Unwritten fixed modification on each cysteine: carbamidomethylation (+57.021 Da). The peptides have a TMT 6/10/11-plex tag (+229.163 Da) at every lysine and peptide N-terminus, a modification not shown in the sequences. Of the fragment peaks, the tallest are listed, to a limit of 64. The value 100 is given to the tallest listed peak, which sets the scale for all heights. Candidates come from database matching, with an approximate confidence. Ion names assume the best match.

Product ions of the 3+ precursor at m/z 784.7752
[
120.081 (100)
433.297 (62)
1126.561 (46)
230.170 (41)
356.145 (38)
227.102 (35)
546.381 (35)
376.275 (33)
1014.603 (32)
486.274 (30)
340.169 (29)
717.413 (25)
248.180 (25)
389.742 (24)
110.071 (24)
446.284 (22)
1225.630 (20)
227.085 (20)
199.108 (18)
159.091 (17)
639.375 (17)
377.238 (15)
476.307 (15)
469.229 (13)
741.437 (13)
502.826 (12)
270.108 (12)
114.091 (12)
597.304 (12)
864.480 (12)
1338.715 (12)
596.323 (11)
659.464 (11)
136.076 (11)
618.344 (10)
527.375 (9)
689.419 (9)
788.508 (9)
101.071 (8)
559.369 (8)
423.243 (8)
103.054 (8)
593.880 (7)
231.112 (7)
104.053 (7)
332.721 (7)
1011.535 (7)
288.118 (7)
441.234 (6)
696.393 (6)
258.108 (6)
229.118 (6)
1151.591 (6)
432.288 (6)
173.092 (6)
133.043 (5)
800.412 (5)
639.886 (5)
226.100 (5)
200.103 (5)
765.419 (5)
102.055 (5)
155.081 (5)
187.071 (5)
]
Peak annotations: 102.055 (E immonium); 120.081 (F immonium); 136.076 (Y immonium); 199.108 (int. PE-CO); 227.102 (int. PE); 229.118 (int. LD); 230.170 (cleaved tag); 356.145 (int. PEE); 376.275 (y1); 377.238 (b1); 433.297 (y2); 469.229 (int. IPEE); 476.307 (b2); 546.381 (y3); 639.375 (b3); 659.464 (y4); 696.393 (b4); 765.419 (b5-H2O); 788.508 (y5); 1011.535 (b7); 1014.603 (y7); 1126.561 (b8); 1225.630 (b9); 1338.715 (b10)
Suggested sequence: FVYGSLDDVIPEEILGK (confidence 0.99)
Calculated monoisotopic mass: 2351.3030 Da | Error: +0.3 ppm | Intensity explained: 56% | Bond coverage: 13 of 16 | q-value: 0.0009 | Protein match: mitogen-activated protein kinase kinase (MAP2K4, A0A669C3G7) | Residues: 220-236 | Protein's organism: Oreochromis niloticus | Precursor neutral mass: 2351.304 Da

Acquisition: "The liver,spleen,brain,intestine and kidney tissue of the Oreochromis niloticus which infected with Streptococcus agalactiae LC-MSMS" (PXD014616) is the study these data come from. The sample comes from Oreochromis niloticus niloticus. The sample: fraction: 10. Cleaved with trypsin. Fragmentation: HCD; instrument: Q Exactive.